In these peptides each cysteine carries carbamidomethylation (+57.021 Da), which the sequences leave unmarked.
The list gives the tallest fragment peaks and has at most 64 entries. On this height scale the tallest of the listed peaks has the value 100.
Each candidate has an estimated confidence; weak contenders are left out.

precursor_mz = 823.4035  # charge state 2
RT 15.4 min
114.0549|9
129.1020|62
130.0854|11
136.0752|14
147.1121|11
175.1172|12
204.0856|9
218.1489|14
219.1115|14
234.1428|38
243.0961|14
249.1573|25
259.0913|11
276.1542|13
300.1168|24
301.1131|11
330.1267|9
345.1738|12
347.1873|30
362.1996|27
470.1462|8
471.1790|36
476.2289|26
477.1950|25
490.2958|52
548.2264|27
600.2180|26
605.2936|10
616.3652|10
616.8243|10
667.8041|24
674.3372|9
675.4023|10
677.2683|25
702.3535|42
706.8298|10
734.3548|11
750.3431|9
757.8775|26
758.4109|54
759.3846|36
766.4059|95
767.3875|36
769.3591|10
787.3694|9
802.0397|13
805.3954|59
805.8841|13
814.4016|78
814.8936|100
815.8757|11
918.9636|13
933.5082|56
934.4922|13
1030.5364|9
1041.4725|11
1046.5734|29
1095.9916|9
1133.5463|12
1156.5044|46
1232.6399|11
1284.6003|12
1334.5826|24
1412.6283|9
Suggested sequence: (+42.01)-AEGNGEIKAEDKQSK (prob. 99%)
Mods: acetylation on the N-terminus; Calculated mass: 1644.7955 Da; Error: -1.8 ppm; Explained intensity: 56%; Stretches of unproven order: none
Peak annotations:
814.8936 precursor-NH3²⁺
814.4016 precursor-H2O²⁺
129.1020 y1-H2O
805.3954 y7
933.5082 y8
490.2958 y4
1156.5044 b11
702.3535 y13²⁺
234.1428 y2
471.1790 b5
1046.5734 y9
362.1996 y3
757.8775 y14-H2O²⁺
600.2180 b6
300.1168 b3
243.0961 b2
345.1738 y3-NH3
1284.6003 b12
147.1121 y1
734.3548 y6
1232.6399 y11
301.1131 EGN internal
1041.4725 b10
130.0854 y1-NH3
706.8298 b13²⁺
616.8243 y11²⁺
114.0549 b1
1412.6283 b13
750.3431 b14²⁺

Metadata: The sample was taken from Nasonia vitripennis. Peptides were generated by digestion with trypsin. Mass spectrometer used: Q Exactive HF.